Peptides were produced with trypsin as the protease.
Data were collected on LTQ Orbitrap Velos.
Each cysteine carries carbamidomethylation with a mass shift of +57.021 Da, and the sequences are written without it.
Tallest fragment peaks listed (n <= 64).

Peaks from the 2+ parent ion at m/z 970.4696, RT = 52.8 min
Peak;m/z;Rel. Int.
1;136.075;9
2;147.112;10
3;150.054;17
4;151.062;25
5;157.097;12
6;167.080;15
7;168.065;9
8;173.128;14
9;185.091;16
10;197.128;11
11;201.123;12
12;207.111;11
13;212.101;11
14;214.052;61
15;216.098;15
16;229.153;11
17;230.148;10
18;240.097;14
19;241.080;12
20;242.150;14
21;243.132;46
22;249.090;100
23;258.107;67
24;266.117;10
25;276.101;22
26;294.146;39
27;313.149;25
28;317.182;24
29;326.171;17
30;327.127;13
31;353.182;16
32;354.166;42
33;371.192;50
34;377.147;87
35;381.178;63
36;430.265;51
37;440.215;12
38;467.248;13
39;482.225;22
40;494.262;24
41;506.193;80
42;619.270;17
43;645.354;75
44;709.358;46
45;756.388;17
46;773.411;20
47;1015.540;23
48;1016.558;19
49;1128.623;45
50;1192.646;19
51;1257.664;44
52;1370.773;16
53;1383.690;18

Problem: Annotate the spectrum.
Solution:
| m/z | ion |
|---|---|
| 147.112 | y1 |
| 294.146 | y2 |
| 381.178 | y3 |
| 494.262 | y4 |
| 709.358 | y6 |
| 249.090 | b2 |
| 377.147 | b3 |
| 506.193 | b4 |
| 619.270 | b5 |
| 230.148 | y2-CH4SO |
| 317.182 | y3-CH4SO |
| 430.265 | y4-CH4SO |
| 645.354 | y6-CH4SO |
| 773.411 | y7-CH4SO |
| 1015.540 | y9-CH4SO |
| 1128.623 | y10-CH4SO |
| 1257.664 | y11-CH4SO |
| 185.091 | b2-CH4SO |
| 313.149 | b3-CH4SO |
| 353.182 | int. QEL-H2O |
| 371.192 | int. QEL |

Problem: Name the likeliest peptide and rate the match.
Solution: {"TM(ox)QELEIELQSQLSM(ox)K": "firm, 99%"}

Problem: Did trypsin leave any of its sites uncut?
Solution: No site was missed.